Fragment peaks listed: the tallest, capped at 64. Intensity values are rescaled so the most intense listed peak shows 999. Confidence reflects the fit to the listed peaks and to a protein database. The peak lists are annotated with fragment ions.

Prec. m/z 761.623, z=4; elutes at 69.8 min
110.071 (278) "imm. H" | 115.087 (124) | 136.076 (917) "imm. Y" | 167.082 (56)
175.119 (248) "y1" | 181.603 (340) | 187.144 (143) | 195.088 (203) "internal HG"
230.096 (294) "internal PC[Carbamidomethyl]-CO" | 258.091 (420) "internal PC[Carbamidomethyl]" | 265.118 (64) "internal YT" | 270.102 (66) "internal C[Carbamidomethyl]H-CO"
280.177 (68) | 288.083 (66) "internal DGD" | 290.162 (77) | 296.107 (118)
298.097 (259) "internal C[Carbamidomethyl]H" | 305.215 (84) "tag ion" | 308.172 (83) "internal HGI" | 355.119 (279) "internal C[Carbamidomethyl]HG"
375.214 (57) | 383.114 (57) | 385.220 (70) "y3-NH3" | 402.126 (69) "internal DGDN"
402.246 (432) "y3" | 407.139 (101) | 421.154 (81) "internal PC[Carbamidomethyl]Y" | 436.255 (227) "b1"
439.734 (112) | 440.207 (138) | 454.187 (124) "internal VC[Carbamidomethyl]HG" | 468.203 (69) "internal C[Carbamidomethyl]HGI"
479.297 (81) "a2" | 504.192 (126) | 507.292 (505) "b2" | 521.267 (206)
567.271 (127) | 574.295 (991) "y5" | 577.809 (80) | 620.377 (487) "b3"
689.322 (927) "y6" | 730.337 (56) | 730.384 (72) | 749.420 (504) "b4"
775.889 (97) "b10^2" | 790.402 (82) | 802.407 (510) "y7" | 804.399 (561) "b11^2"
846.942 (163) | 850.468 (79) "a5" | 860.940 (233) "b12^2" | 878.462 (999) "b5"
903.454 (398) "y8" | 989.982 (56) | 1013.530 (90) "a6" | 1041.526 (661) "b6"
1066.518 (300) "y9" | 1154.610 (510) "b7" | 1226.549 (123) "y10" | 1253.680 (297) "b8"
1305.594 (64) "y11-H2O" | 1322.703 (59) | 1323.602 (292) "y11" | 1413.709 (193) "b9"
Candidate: [TMTpro]-MALEEYLVC[Carbamidomethyl]HGIPC[Carbamidomethyl]YTLDGDNIR (prob. 0.99)
Mods: a TMTpro tag on the N-terminus, carbamidomethylation on C9 and carbamidomethylation on C14 | Elemental formula: C126[13C]7H208N32[15N]2O41S3 | Intensity explained: 85% | Bond coverage: 20 of 22 | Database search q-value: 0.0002 | Protein match: Bifunctional 3'-phosphoadenosine 5'-phosphosulfate synthase 1 (Papss1, Q60967) | Residues the ladder does not order: G19-D20, N21-I22

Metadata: The sample was obtained from Mus musculus. Sample details: multiplex: pooled TMTpro-16plex channels of mixed experimental conditions. The proteins were cleaved with trypsin. Spectra from Orbitrap Eclipse, fragmentation method HCD.